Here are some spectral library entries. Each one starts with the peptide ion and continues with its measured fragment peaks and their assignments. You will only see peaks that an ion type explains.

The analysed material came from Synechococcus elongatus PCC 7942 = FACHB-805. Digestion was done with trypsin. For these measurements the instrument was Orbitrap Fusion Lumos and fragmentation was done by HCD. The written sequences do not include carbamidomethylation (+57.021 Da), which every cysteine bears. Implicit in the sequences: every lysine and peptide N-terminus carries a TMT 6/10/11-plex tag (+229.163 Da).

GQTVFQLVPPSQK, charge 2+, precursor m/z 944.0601
230.171 / 2137 "cleaved tag"
276.135 / 206 "internal-FQ"
287.192 / 336 "b1"
376.276 / 895 "y1"
387.256 / 262 "a2"
410.203 / 266 "internal-PPSQ"
415.251 / 696 "b2"
488.305 / 377 "a3"
504.335 / 462 "y2"
516.299 / 1295 "b3"
587.372 / 677 "a4"
591.367 / 454 "y3"
615.367 / 1899 "b4"
688.420 / 1478 "y4"
734.441 / 269 "a5"
762.435 / 1267 "b5"
767.463 / 303 "y5-H2O"
785.473 / 10000 "y5"
862.499 / 475 "a6"
884.541 / 806 "y6"
890.494 / 2930 "b6"
935.546 / 364 "parent-NH3^2"
975.584 / 450 "a7"
997.626 / 269 "y7"
1003.578 / 2969 "b7"
1074.654 / 323 "a8"
1102.646 / 2632 "b8"
1272.750 / 244 "y9"
Match confidence: 0.99

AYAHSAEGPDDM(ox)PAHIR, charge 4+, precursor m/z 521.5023
110.071 / 10000 "imm. H"
136.076 / 519 "imm. Y"
159.077 / 806 "internal-SA"
175.119 / 2639 "y1"
213.087 / 580 "internal-PD"
213.135 / 773 "y3^2"
270.109 / 748 "internal-GPD"
288.203 / 1395 "y2"
297.180 / 1550 "y5^2"
301.207 / 686 "b1"
306.156 / 693 "internal-PAH"
328.114 / 1073 "internal-PDD"
336.687 / 2488 "b4^2"
371.198 / 1670 "b5-H2O^2"
380.203 / 2400 "b5^2"
385.135 / 894 "internal-GPDD"
406.716 / 1259 "b6-H2O^2"
408.236 / 628 "y3-NH3"
415.722 / 1329 "b6^2"
425.262 / 3320 "y3"
464.271 / 2279 "b2"
480.243 / 2162 "b7^2"
496.299 / 2639 "y4"
499.748 / 1077 "b8-H2O^2"
507.313 / 1016 "a3"
508.754 / 4316 "b8^2"
535.308 / 6826 "b3"
576.325 / 663 "y5-NH3"
593.352 / 8008 "y5"
614.793 / 1699 "b10^2"
663.302 / 781 "b11-H2O^2"
672.307 / 2546 "b11^2"
672.366 / 1082 "b4"
676.389 / 603 "y6-CH4SO"
759.398 / 613 "b5"
Match confidence: 0.99